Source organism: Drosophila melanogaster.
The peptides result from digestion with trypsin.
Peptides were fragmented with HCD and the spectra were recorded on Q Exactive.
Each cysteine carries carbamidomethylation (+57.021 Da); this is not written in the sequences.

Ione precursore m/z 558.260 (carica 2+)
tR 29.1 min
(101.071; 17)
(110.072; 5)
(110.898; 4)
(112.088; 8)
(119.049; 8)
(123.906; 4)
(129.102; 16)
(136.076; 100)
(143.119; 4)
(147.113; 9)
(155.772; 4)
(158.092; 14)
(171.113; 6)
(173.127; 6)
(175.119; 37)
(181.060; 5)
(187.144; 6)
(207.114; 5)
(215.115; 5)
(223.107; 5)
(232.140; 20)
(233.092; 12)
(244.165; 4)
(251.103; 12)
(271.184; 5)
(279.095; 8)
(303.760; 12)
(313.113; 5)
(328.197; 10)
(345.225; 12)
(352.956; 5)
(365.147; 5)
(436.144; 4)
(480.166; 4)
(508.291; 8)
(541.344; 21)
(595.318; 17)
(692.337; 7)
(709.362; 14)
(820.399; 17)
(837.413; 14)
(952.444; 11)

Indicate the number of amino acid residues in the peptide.
Residues: 9.

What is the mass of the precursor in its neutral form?
That works out to 1114.505 Da: (m/z − 1.00728) × 2.

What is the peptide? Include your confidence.
YDQNSYLGR, probability 99%

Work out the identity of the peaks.
175.119: y1 | 232.140: y2 | 345.225: y3 | 508.291: y4 | 595.318: y5 | 709.362: y6 | 837.413: y7 | 952.444: y8 | 279.095: b2 | 158.092: y1-17 | 215.115: y2-17 | 328.197: y3-17 | 692.337: y6-17 | 820.399: y7-17 | 251.103: a2 | 143.119: internal-LG-28 | 171.113: internal-LG | 365.147: internal-NSY | 101.071: immonium Q | 112.088: immonium R-17 | 136.076: immonium Y

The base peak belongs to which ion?
Peak at m/z 136.076, assigned immonium Y: the immonium ion of tyrosine.